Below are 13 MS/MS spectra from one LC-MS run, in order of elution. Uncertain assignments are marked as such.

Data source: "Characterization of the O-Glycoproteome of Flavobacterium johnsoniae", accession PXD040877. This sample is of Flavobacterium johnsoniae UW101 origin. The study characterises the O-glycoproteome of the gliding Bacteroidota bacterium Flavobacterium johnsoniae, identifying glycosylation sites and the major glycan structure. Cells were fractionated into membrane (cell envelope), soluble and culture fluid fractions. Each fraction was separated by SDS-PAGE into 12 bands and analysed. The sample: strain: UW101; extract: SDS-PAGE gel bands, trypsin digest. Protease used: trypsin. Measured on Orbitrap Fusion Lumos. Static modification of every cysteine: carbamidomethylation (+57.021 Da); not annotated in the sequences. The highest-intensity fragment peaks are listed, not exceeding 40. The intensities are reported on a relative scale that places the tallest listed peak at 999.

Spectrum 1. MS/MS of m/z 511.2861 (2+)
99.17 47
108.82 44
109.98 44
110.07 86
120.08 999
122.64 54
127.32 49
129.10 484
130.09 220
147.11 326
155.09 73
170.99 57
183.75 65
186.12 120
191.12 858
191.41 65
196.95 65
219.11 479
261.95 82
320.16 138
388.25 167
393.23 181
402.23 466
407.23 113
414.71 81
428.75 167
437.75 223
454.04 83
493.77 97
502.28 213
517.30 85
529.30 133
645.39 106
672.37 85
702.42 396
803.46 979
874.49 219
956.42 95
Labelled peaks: 147.11 y1, 388.25 y3, 645.39 y5, 702.42 y6, 803.46 y7, 402.23 y7(2+), 874.49 y8, 437.75 y8(2+), 219.11 b2, 320.16 b3, 129.10 y1-H2O, 130.09 y1-NH3, 393.23 y7-H2O(2+), 428.75 y8-H2O(2+), 191.12 a2, 502.28 prec-H2O(2+), 186.12 int. GK, 120.08 immonium F
Top hit: FATGKELQK 99%
Elemental formula: C46H76N12O14
Backbone bonds with an ion: 6 of 8
Termini: one end was not made by the enzyme
Stretches of unproven order: K5-E6, L7-Q8

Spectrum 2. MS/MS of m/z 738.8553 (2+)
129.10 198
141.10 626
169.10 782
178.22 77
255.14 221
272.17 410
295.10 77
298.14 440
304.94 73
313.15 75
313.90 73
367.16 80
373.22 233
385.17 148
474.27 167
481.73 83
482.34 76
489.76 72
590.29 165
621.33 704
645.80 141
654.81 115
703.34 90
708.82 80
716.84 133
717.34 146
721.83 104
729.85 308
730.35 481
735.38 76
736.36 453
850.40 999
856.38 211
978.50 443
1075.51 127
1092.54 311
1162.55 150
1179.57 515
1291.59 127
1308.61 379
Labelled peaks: 272.17 y2, 373.22 y3, 474.27 y4, 621.33 y5, 736.36 y6, 850.40 y7, 978.50 y8, 489.76 y8(2+), 1092.54 y9, 1179.57 y10, 590.29 y10(2+), 1308.61 y11, 654.81 y11(2+), 169.10 b2, 298.14 b3, 385.17 b4, 856.38 b8, 255.14 y2-NH3, 1075.51 y9-NH3, 1162.55 y10-NH3, 1291.59 y11-NH3, 645.80 y11-H2O(2+), 367.16 b4-H2O, 141.10 a2, 729.85 prec-H2O(2+), 730.35 prec-NH3(2+)
Top hit: [Delta:H(2)C(2)]-AAESNKNDFTTPR 85%
Backbone bonds with an ion: 10 of 12
Stretches of unproven order: A1-A2, P12-R13

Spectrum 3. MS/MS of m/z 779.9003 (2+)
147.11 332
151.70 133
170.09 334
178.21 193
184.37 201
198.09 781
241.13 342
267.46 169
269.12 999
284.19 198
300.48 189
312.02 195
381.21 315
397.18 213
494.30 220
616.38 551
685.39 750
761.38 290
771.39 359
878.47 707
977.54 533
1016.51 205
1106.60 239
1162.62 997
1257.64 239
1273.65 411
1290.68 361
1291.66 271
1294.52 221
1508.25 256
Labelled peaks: 147.11 y1, 616.38 y6, 878.47 y8, 977.54 y9, 1162.62 y11, 1290.68 y12, 198.09 b2, 269.12 b3, 397.18 b4, 1273.65 y12-NH3, 170.09 a2, 241.13 a3, 771.39 prec-NH3(2+)
Top hit: [Delta:H(2)C(2)]-NGAQGQVFDGGNKIK 90%
Backbone bonds with an ion: 7 of 14
Stretches of unproven order: N1-G2, G5-Q6, F8-D9, G10-I14

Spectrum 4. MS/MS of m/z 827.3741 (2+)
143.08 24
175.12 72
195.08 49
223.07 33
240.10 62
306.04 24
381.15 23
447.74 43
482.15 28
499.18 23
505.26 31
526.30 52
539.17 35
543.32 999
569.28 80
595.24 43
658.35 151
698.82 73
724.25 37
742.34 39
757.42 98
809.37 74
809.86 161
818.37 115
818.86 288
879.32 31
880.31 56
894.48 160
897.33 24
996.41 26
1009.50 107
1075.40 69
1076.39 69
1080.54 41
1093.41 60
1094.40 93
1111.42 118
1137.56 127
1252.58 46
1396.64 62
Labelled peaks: 175.12 y1, 543.32 y5, 658.35 y6, 757.42 y7, 894.48 y8, 447.74 y8(2+), 1009.50 y9, 505.26 y9(2+), 1080.54 y10, 1137.56 y11, 569.28 y11(2+), 1252.58 y12, 1396.64 y14, 698.82 y14(2+), 742.34 y15(2+), 897.33 b9, 996.41 b10, 1111.42 b11, 526.30 y5-NH3, 240.10 b2-H2O, 499.18 b5-H2O, 879.32 b9-H2O, 880.31 b9-NH3, 1093.41 b11-H2O, 1094.40 b11-NH3, 143.08 a1, 818.37 prec-H2O(2+), 818.86 prec-NH3(2+), 381.15 int. GADH
Top hit: [Acetyl]-QSGSDGADHVDPASLR 80%

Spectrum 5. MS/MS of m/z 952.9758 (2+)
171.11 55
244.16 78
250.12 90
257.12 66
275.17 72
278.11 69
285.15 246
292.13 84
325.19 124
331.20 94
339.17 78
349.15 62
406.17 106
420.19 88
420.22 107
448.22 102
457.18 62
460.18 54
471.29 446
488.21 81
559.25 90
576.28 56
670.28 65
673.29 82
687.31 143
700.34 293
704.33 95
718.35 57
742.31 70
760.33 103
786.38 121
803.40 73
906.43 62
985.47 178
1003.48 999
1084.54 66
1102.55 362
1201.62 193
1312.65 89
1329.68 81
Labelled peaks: 244.16 y2, 331.20 y3, 718.35 y6, 906.43 y8, 1003.48 y9, 1102.55 y10, 1201.62 y11, 1329.68 y12, 171.11 b2, 285.15 b3, 448.22 b4, 576.28 b5, 704.33 b6, 803.40 b7, 700.34 y6-H2O, 985.47 y9-H2O, 1084.54 y10-H2O, 1312.65 y12-NH3, 559.25 b5-NH3, 687.31 b6-NH3, 786.38 b7-NH3, 420.22 a4, 250.12 int. NY-CO, 257.12 int. QQ, 278.11 int. NY, 292.13 int. YQ, 349.15 int. ANY, 406.17 int. NYQ, 420.19 int. YQQ, 488.21 int. PSTW[Oxidation], 673.29 int. PSTW[Oxidation]NA
Top hit: VANYQQVVPSTW[Oxidation]NASPK 70%

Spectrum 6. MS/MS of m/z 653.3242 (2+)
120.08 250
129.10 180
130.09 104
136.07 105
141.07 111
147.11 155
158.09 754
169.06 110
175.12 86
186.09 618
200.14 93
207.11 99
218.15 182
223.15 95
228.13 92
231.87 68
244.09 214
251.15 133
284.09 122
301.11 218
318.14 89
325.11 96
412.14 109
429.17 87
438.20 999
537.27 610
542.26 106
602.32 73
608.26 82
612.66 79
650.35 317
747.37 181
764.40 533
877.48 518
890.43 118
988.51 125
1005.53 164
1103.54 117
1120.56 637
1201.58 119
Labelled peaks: 147.11 y1, 218.15 y2, 438.20 y4, 537.27 y5, 650.35 y6, 764.40 y7, 877.48 y8, 1005.53 y9, 1120.56 y10, 186.09 b2, 301.11 b3, 429.17 b4, 542.26 b5, 129.10 y1-H2O, 130.09 y1-NH3, 200.14 y2-H2O, 747.37 y7-NH3, 988.51 y9-NH3, 1103.54 y10-NH3, 169.06 b2-NH3, 284.09 b3-NH3, 412.14 b4-NH3, 158.09 a2, 228.13 int. LN, 244.09 int. DQ
Top hit: NADQLNLVGM[Dioxidation]AK 85%
Elemental formula: C53H92N16O20S
Backbone bonds with an ion: 9 of 11
Stretches of unproven order: N1-A2, G9-M10

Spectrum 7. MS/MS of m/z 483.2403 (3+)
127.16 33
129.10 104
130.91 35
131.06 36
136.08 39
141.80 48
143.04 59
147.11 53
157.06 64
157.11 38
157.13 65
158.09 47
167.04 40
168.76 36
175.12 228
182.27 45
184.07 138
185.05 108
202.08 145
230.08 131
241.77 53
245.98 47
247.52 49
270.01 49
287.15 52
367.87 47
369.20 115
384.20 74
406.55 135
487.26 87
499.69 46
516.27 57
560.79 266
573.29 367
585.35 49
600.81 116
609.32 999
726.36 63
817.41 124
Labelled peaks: 175.12 y1, 369.20 y3, 516.27 y4, 573.29 y5, 287.15 y5(2+), 817.41 y7, 487.26 y8(2+), 560.79 y9(2+), 609.32 y10(2+), 406.55 y10(3+), 230.08 b2, 157.11 y1-H2O, 158.09 y1-NH3, 600.81 y10-NH3(2+), 726.36 b6-NH3, 202.08 a2
Top hit: NDPFRLMGFGHR picked at isotope +1 99%
Elemental formula: C64H95N21O16S
Backbone bonds with an ion: 8 of 11
Stretches of unproven order: N1-D2, L6-M7, G10-H11

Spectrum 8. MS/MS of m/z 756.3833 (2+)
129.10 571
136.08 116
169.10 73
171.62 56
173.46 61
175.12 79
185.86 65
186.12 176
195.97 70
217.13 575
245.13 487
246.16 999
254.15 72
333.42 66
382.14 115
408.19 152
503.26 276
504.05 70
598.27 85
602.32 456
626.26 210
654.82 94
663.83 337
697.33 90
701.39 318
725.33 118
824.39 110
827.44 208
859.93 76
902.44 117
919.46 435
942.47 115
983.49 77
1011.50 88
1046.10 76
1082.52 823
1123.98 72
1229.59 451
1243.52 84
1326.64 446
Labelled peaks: 175.12 y1, 246.16 y2, 503.26 y5, 602.32 y6, 701.39 y7, 919.46 y8, 1082.52 y9, 1229.59 y10, 1326.64 y11, 663.83 y11(2+), 186.12 b2, 902.44 y8-NH3, 654.82 y11-H2O(2+), 169.10 b2-NH3, 217.13 int. PF-CO, 245.13 int. PF, 382.14 int. YW[Dioxidation], 408.19 int. PFY, 626.26 int. PFYW[Dioxidation], 725.33 int. PFYW[Dioxidation]V, 824.39 int. PFYW[Dioxidation]VV, 136.08 immonium Y
Top hit: GKPFYW[Dioxidation]VVAADAR 90%
Elemental formula: C71H102N18O19
Backbone bonds with an ion: 9 of 12
Stretches of unproven order: G1-K2, A9-D11

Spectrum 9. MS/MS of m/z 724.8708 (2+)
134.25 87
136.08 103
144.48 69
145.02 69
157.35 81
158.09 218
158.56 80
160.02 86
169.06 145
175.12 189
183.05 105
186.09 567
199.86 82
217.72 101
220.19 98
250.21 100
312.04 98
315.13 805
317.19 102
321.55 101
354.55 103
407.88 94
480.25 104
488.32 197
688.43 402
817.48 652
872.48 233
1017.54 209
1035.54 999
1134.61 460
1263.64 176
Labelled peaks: 175.12 y1, 488.32 y4, 688.43 y6, 817.48 y7, 1035.54 y8, 1134.61 y9, 186.09 b2, 315.13 b3, 1017.54 y8-H2O, 169.06 b2-NH3, 158.09 a2
Top hit: NAEVW[Dioxidation]ESLSIIR 90%
Elemental formula: C63H101N17O22
Backbone bonds with an ion: 7 of 11
Stretches of unproven order: N1-A2, S7-L8, S9-I11

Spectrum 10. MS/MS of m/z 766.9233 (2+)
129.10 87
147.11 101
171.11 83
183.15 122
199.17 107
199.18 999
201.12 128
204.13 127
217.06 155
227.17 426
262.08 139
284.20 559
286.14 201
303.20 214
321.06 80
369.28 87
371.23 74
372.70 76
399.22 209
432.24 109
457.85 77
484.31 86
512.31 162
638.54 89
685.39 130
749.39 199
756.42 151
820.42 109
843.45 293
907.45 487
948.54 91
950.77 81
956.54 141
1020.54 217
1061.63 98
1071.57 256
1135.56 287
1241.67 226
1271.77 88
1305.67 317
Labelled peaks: 147.11 y1, 204.13 y2, 303.20 y3, 432.24 y4, 749.39 y7, 820.42 y8, 907.45 y9, 1020.54 y10, 1135.56 y11, 1305.67 y13, 227.17 b2, 284.20 b3, 512.31 b5, 129.10 y1-H2O, 685.39 y7-CH4SO, 756.42 y8-CH4SO, 843.45 y9-CH4SO, 956.54 y10-CH4SO, 1071.57 y11-CH4SO, 1241.67 y13-CH4SO, 199.18 a2, 484.31 a5, 171.11 int. IG, 201.12 int. IS, 286.14 int. GLD, 399.22 int. IGLD
Top hit: IIGLDISAGM[Oxidation]LEVGK picked at isotope +1 99%
Elemental formula: C67H118N16O22S
Backbone bonds with an ion: 11 of 14
Stretches of unproven order: G9-L11

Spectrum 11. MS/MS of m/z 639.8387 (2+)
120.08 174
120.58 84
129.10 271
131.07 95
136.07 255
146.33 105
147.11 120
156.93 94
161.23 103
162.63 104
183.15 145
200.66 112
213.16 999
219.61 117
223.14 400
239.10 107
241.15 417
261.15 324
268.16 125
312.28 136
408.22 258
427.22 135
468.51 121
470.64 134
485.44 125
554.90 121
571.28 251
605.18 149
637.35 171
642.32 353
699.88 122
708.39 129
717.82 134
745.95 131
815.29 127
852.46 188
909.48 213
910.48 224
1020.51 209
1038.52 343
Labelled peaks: 147.11 y1, 261.15 y2, 408.22 y3, 571.28 y4, 642.32 y5, 852.46 y7, 909.48 y8, 1038.52 y9, 241.15 b2, 427.22 b4, 637.35 b6, 708.39 b7, 129.10 y1-H2O, 1020.51 y9-H2O, 223.14 b2-H2O, 213.16 a2, 268.16 int. GPI, 120.08 immonium F, 136.07 immonium Y, 910.48 y8 13C
Top hit: [Delta:H(2)C(2)]-ITEGPIAYFNK 90%
Backbone bonds with an ion: 8 of 10
Stretches of unproven order: I1-T2, P5-I6

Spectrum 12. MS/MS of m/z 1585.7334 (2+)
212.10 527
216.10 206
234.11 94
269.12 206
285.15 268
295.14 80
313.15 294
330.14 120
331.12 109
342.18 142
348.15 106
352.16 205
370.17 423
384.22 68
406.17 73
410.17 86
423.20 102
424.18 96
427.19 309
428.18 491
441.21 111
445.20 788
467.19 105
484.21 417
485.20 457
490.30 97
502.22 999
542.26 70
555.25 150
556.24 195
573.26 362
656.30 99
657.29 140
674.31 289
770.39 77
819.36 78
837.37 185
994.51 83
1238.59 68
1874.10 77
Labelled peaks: 234.11 y2, 348.15 y3, 445.20 y4, 502.22 y5, 573.26 y6, 674.31 y7, 837.37 y8, 285.15 b3, 384.22 b4, 216.10 y2-H2O, 330.14 y3-H2O, 331.12 y3-NH3, 427.19 y4-H2O, 428.18 y4-NH3, 484.21 y5-H2O, 485.20 y5-NH3, 555.25 y6-H2O, 556.24 y6-NH3, 656.30 y7-H2O, 657.29 y7-NH3, 819.36 y8-H2O, 770.39 b8-H2O, 212.10 int. PN, 269.12 int. GPN, 295.14 int. PNT-H2O, 313.15 int. PNT, 342.18 int. NLN, 370.17 int. GPNT
Top hit: NGLVSM[Oxidation]LGVTNGNLNQSNEEVFYTAGPNTN 90%
Elemental formula: C133H208N38O50S
Backbone bonds with an ion: 9 of 29
Termini: one end was not made by the enzyme
Stretches of unproven order: N1-L3, S5-F22, T29-N30

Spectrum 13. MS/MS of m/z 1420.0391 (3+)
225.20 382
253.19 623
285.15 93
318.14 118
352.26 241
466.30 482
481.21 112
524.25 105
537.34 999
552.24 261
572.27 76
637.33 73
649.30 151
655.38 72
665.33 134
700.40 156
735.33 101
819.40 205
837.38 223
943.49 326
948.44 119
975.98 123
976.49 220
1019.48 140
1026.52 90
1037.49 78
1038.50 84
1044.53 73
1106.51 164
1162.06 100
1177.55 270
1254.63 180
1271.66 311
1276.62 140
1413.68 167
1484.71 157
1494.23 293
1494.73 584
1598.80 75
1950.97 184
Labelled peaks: 649.30 y5, 819.40 y7, 948.44 y8, 1019.48 y9, 1106.51 y10, 1177.55 y11, 1276.62 y12, 1413.68 y13, 1484.71 y14, 1950.97 y19, 975.98 y19(2+), 1026.52 y20(2+), 1162.06 y23(2+), 1494.23 y29(2+), 253.19 b2, 352.26 b3, 466.30 b4, 537.34 b5, 700.40 b6, 943.49 b8, 1044.53 b9, 1271.66 b11, 1598.80 y31-H2O(2+), 1254.63 b11-NH3, 225.20 a2, 285.15 int. VNA, 318.14 int. PGY, 481.21 int. PGYY, 552.24 int. PGYYA, 665.33 int. PGYYAI, 976.49 y19(2+) 13C, 1494.73 y29(2+) 13C
Top hit: [Delta:H(2)C(2)]-ILVNAYNETNIPGYYAIGDVTPGQALAHVASAEGINCVEK 90%
Backbone bonds with an ion: 20 of 39
Stretches of unproven order: I1-L2, N7-E8, N10-I11, P12-I17, G18-V20, P22-L26, G34-I35, N36-K40